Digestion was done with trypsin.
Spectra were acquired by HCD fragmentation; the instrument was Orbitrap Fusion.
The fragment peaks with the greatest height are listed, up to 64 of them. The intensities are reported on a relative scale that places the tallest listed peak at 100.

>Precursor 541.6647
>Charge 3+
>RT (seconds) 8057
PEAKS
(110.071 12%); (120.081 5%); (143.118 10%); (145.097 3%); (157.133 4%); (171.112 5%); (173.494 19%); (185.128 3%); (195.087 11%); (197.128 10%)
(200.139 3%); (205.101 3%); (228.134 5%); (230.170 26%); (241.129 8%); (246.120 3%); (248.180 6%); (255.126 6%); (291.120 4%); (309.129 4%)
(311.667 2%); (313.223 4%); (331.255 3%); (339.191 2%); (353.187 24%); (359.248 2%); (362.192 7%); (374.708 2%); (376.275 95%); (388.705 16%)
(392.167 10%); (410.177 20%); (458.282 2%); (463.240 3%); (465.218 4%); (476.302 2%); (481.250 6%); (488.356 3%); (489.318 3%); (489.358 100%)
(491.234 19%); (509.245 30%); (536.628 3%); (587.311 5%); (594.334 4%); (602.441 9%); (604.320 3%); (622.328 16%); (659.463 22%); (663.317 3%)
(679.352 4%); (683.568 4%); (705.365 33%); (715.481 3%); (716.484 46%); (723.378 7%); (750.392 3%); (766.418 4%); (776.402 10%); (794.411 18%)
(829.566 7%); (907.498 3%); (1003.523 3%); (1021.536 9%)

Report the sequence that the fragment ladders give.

The precursor has m/z 541.6647 and charge 3+, which gives a neutral mass of 1621.972 Da.

Stepping through the y ions from the C-terminus, beginning from water plus a proton (19.018):
y1 376.275: +357.257 = K(+229.16)
y2 489.358: +113.083 = L/I
y3 602.441: +113.083 = L/I
y4 659.463: +57.022 = G
y5 716.484: +57.021 = G
y6 829.566: +113.082 = L/I
Delta mass, final y ion to intact peptide (MH+): 793.41 = a gap (residues unknown)

b series, N-terminal residue first, counted from a proton (1.007):
b2 195.087: +194.080 = possibly G + H
b3 309.129: +114.042 = N
b4 410.177: +101.048 = T
b5 509.245: +99.068 = V
b6 622.328: +113.083 = L/I
b7 723.378: +101.050 = T
b8 794.411: +71.033 = A
b9 907.498: +113.087 = L/I
b ion 1021.536: +114.038 = maybe N, or G + G
Subtracting water and the last b ion from MH+: 583.43 = a gap (residues unknown)

Together the steps give [gap 194.080]NTVLTALGGLLK[+229.1629], with each open stretch written as its mass. Leu and Ile weigh the same, so both are written L.

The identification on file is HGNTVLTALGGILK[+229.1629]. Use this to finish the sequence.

HG accounts for the 194.080 gap (calc. 194.080).
Its calculated mass is 1621.972 Da, and the precursor gives 1621.972.

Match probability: 0.99
Peak labels: 110.07 immonium H, 143.12 internal-LG-28, 157.13 internal-AL-28, 171.11 internal-LG, 185.13 internal-AL, 195.09 b2, 228.13 internal-LGG, 230.17 whole tag, 246.12 b5-18^2+, 255.13 b5^2+, 291.12 b3-18, 309.13 b3, 311.67 b6^2+, 353.19 b7-18^2+, 359.25 y1-17, 362.19 b7^2+, 376.28 y1, 388.71 b8-18^2+, 392.17 b4-18, 410.18 b4, 481.25 a5, 489.36 y2, 491.23 b5-18, 509.25 b5, 594.33 a6, 602.44 y3, 604.32 b6-18, 622.33 b6, 659.46 y4, 705.37 b7-18, 716.48 y5, 723.38 b7, 766.42 a8, 776.40 b8-18, 794.41 b8, 829.57 y6, 907.50 b9, 1003.52 b11-18, 1021.54 b11